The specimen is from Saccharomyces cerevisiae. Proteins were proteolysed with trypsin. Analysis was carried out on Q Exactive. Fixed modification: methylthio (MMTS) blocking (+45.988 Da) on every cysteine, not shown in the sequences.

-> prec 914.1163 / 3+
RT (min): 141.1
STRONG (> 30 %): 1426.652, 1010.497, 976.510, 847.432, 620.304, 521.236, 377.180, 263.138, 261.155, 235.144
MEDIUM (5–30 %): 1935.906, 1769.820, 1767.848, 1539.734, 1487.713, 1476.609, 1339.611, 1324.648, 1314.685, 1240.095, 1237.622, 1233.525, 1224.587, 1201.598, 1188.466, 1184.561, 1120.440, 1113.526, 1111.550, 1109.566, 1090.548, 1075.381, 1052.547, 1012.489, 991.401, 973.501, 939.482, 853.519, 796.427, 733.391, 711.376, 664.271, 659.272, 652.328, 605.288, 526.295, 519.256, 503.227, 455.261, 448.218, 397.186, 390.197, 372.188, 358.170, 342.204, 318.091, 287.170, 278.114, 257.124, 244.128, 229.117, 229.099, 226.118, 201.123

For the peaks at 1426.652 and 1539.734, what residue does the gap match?
A difference of 113.082 is observed; it matches leucine or isoleucine (L/I), residue mass 113.084.

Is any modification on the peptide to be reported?
Nope.

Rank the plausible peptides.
{"YVNAATGKPAPMISDDVYNIVMENK": "99%"}

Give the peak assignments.
201.123 int(IS), 229.099 int(PM), 235.144 a2+, 244.128 y2-NH3+, 257.124 int(NAA), 261.155 y2+, 263.138 b2+, 278.114 int(YN), 287.170 int(TGK), 318.091 int(SDD), 358.170 int(NAAT), 372.188 y3-H2O+, 377.180 b3+, 390.197 y3+, 448.218 b4+, 503.227 y4-H2O+, 519.256 b5+, 521.236 y4+, 620.304 b6+, 659.272 int(PMISDD), 733.391 y6+, 847.432 y7+, 973.501 b10+, 1010.497 y8+, 1052.547 b11-H2O+, 1109.566 y9+, 1111.550 y20++, 1184.561 b12-NH3+, 1201.598 b12+, 1224.587 y10+, 1314.685 b13+, 1339.611 y11+, 1426.652 y12+, 1539.734 y13+, 1935.906 y17+

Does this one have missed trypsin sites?
The peptide contains none.

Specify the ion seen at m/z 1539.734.
That peak, m/z 1539.734, is y13+: the last 13 residues (ISDDVYNIVMENK), charge 1+.